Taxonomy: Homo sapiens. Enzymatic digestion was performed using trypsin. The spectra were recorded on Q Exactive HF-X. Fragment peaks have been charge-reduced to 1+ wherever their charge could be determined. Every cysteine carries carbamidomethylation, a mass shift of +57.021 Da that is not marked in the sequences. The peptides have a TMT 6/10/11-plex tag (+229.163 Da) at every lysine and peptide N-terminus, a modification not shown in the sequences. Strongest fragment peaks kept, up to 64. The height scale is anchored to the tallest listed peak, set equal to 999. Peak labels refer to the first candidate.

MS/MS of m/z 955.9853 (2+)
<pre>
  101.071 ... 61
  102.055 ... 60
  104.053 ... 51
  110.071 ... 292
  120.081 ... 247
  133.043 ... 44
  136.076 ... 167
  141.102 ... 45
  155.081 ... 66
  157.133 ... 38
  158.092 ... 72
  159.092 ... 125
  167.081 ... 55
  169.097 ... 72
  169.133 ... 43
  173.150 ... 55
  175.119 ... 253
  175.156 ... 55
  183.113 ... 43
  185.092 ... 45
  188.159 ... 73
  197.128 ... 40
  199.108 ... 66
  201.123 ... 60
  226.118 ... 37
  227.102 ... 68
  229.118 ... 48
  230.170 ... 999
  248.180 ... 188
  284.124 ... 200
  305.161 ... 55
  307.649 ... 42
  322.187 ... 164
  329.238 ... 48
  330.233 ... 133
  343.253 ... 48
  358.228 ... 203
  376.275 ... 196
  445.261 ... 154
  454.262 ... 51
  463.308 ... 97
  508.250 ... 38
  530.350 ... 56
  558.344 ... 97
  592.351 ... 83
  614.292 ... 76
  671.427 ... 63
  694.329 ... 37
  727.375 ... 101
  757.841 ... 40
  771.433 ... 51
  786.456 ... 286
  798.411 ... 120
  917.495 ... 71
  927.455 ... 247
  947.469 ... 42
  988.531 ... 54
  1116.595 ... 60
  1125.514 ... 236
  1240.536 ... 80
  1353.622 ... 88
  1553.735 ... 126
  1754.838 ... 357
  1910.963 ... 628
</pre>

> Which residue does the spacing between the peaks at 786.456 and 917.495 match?
With a residue mass of 131.040, methionine (M) matches the gap of 131.039.

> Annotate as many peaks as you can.
175.119 → y1+ +R
322.187 → y2+ +F
508.250 → y4+ +GE
694.329 → y5+ +W
1125.514 → y9+
1240.536 → y10+ +D
1353.622 → y11+ +L
1553.735 → y13+ +SL
358.228 → b1+ +Q
445.261 → b2+ +S
558.344 → b3+ +L
671.427 → b4+ +L
786.456 → b5+ +D
917.495 → b6+ +M
988.531 → b7+ +A
1116.595 → b8+ +Q
158.092 → y1-NH3+
305.161 → y2-NH3+
330.233 → a1+
530.350 → a3+
947.469 → p-NH3++
1910.963 → p+
101.071 → imm(Q)
102.055 → imm(E)
104.053 → imm(M)
120.081 → imm(F)
159.092 → imm(W)
230.170 → whole tag

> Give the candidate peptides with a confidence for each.
QSLLDMAQTWGEFR
Confidence in the match: 99%
Other possibilities: none close

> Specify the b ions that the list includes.
b1, b2, b3, b4, b5, b6, b7 and b8.

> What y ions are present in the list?
y1, y2, y4, y5, y9, y10, y11 and y13.

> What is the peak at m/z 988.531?
mz=988.531; ion=b7+; description=the first 7 residues (QSLLDMA), charge 1+